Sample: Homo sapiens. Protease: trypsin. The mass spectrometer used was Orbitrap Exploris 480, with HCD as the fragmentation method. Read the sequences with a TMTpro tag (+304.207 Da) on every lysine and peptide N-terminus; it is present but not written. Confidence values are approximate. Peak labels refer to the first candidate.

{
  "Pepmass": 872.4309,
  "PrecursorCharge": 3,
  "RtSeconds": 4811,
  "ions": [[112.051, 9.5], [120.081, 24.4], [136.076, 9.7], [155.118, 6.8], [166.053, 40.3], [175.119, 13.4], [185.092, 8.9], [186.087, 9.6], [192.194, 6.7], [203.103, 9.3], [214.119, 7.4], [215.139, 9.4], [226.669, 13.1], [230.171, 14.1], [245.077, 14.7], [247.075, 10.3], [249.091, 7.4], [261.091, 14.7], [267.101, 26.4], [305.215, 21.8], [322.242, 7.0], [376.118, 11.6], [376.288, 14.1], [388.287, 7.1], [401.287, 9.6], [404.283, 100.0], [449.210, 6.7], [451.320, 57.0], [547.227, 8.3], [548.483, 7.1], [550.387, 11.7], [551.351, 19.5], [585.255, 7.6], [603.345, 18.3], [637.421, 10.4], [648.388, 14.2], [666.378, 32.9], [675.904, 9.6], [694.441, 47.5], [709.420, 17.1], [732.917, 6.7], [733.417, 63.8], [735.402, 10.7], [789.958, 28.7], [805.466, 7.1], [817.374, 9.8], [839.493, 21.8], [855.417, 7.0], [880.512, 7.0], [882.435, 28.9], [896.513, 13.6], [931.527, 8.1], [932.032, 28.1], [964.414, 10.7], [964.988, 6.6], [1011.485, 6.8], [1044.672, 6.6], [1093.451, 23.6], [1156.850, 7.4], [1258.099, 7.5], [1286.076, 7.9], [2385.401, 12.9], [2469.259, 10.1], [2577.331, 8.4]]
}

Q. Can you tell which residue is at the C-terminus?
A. That is lysine (K).

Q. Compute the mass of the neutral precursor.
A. The m/z less the proton mass (1.00728), all multiplied by 3, is 2614.271 Da.

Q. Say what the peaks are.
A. 404.283 [b1]; 451.320 [y1]; 694.441 [y4]; 666.378 [b3]; 120.081 [Imm-F]; 1093.451 [b6]; 305.215 [tag ion]; 551.351 [b2]; 376.288 [a1]; 550.387 [y2]; 376.118 [internal MDE]; 964.414 [b5]; 637.421 [y3]; 817.374 [b4]; 805.466 [y5-NH3]

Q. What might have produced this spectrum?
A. VFDC(+47.98)M(+15.99)ELVMDELQGSVK
Match probability: 90%

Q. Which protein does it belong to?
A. Kinetochore-associated protein DSN1 homolog (DSN1, Q9H410), residues 284 to 300.

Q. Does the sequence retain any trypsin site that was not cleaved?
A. Missed sites: 0.

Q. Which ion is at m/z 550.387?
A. It is y2 at m/z 550.387: the last 2 residues (VK), charge 1+.

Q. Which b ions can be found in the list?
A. b1, b2, b3, b4, b5 and b6.